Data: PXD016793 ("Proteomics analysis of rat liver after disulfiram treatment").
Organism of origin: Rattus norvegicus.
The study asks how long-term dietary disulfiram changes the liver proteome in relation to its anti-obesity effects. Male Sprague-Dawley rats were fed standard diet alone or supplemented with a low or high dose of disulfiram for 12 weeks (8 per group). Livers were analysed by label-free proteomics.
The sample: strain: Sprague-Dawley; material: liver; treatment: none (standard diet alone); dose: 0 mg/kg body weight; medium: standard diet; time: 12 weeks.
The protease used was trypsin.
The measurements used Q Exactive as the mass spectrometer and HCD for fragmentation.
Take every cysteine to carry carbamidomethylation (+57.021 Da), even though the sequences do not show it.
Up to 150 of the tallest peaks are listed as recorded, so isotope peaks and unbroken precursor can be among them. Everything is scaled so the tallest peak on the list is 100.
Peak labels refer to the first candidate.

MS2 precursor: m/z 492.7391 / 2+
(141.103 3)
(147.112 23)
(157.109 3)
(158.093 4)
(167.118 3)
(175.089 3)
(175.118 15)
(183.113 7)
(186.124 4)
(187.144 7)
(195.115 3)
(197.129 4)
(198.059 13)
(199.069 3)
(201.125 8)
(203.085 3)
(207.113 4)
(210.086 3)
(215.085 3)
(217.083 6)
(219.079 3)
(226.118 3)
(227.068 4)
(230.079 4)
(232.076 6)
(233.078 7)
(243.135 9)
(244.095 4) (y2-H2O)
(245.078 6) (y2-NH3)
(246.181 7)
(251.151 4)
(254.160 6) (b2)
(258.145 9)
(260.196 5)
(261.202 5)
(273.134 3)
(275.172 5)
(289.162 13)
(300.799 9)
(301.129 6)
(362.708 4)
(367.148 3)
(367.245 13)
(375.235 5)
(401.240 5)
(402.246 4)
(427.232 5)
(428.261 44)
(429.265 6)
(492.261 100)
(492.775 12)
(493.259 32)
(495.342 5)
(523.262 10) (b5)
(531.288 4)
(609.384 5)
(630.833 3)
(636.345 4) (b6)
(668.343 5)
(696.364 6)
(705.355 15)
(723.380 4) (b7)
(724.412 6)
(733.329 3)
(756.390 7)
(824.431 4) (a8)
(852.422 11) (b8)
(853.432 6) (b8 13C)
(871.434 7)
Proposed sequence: RPPGDISEN
Estimated confidence: probable, 90%
Elemental formula: C40H65N13O16
Precursor error: -3.6 ppm
Explained intensity: 10%
Backbone bonds with an ion: 5 of 8
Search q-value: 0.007
Taxon: Rattus norvegicus
Residues the ladder does not order: R1-P2, P3-D5